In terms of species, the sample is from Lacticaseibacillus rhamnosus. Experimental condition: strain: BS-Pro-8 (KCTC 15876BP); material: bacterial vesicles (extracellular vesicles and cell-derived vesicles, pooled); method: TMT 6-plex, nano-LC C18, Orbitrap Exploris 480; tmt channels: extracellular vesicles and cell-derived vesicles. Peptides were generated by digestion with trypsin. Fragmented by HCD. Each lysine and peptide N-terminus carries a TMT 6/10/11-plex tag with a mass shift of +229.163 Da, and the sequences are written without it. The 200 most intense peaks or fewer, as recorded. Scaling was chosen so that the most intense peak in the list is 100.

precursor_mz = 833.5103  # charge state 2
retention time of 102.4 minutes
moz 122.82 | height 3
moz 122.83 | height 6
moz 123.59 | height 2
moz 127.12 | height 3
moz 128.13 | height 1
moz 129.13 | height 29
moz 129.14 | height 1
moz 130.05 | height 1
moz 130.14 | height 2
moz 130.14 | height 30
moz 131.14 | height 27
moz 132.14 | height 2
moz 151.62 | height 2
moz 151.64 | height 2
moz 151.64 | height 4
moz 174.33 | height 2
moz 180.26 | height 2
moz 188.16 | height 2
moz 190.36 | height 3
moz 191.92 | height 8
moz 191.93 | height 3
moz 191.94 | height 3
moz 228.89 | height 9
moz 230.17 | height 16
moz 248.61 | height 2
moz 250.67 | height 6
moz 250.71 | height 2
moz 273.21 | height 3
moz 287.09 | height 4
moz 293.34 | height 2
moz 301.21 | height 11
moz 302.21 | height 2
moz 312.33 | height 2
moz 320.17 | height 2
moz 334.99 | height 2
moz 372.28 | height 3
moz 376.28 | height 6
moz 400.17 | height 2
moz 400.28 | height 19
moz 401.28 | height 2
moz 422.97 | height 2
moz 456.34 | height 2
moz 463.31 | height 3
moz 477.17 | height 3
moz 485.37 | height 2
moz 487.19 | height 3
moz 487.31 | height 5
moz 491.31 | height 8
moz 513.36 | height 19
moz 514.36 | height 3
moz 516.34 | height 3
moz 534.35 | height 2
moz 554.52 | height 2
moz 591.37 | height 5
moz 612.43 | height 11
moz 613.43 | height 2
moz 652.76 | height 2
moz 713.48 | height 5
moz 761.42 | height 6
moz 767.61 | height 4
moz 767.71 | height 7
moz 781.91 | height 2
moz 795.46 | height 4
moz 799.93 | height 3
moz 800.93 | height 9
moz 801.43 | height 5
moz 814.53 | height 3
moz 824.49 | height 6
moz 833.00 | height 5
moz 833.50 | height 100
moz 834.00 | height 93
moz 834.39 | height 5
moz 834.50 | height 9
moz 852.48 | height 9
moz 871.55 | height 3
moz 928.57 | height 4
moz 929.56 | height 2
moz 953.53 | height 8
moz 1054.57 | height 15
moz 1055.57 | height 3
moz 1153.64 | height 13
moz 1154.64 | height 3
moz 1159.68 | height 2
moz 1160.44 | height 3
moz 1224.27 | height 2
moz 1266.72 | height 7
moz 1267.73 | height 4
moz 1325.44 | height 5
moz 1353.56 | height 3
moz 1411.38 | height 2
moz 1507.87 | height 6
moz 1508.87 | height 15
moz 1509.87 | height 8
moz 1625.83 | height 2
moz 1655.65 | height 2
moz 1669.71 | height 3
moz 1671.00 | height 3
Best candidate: AVIVTTGGFGASK
Conf.: 90%
Monoisotopic mass: 1664.9867 Da | Neutral mass: 1665.006 Da | Order not fixed by the main ion series: none
What each peak is:
mz,ion
127.12,reporter
128.13,reporter
129.13,reporter
129.14,reporter
130.14,reporter
130.14,reporter
131.14,reporter
132.14,reporter isotope
230.17,intact tag
273.21,a1+
301.21,b1+
302.21,b1+ isotope
372.28,a2+
376.28,y1+
400.28,b2+
401.28,b2+ isotope
463.31,y2+
485.37,a3+
513.36,b3+
514.36,b3+ isotope
516.34,y3-H2O+
534.35,y3+
591.37,y4+
612.43,b4+
613.43,b4+ isotope
713.48,b5+
795.46,y6+
814.53,b6+
824.49,precursor-H2O++
833.50,precursor++
834.00,precursor++ isotope
834.50,precursor++ 2nd isotope
852.48,y7+
871.55,b7+
928.57,b8+
953.53,y8+
1054.57,y9+
1055.57,y9+ isotope
1153.64,y10+
1154.64,y10+ isotope
1266.72,y11+
1267.73,y11+ isotope